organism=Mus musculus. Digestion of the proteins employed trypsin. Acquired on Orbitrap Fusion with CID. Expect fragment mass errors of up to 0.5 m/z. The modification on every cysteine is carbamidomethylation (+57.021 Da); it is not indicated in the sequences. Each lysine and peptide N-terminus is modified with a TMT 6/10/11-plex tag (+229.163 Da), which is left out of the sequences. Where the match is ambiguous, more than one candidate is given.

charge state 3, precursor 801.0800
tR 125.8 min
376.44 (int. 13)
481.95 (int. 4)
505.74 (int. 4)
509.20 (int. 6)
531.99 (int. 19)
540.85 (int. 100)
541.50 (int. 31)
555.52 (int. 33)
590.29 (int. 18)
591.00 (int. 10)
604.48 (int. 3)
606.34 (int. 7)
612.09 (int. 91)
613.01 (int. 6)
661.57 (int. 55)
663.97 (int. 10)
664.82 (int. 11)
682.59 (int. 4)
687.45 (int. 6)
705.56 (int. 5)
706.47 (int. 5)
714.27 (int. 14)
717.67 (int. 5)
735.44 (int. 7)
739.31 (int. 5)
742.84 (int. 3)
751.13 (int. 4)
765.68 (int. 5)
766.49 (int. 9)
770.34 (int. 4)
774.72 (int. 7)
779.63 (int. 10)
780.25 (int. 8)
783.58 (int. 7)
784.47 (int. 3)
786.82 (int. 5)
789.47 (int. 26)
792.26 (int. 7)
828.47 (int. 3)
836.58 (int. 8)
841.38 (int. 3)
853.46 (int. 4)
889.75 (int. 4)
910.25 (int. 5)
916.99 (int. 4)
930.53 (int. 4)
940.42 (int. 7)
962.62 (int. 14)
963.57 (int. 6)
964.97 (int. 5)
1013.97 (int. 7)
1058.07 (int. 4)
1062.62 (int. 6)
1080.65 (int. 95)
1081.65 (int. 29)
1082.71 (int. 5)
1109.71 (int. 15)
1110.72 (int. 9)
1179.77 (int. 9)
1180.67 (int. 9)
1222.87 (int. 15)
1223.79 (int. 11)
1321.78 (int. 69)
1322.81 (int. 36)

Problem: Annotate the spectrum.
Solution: 376.44 y1 | 735.44 y4 | 836.58 y5 | 1080.65 y7 | 540.85 y7++ | 1179.77 y8 | 590.29 y8++ | 962.62 b6 | 1109.71 b7 | 555.52 b7++ | 1222.87 b8 | 612.09 b8++ | 1321.78 b9 | 661.57 b9++ | 783.58 b11++ | 1062.62 y7-H2O | 963.57 b6 isotope | 1081.65 y7 isotope | 1110.72 b7 isotope | 1223.79 b8 isotope | 1322.81 b9 isotope

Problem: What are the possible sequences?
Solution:
#1 LMMNNEFIVPM[Oxidation]TEETK (secure, 99%)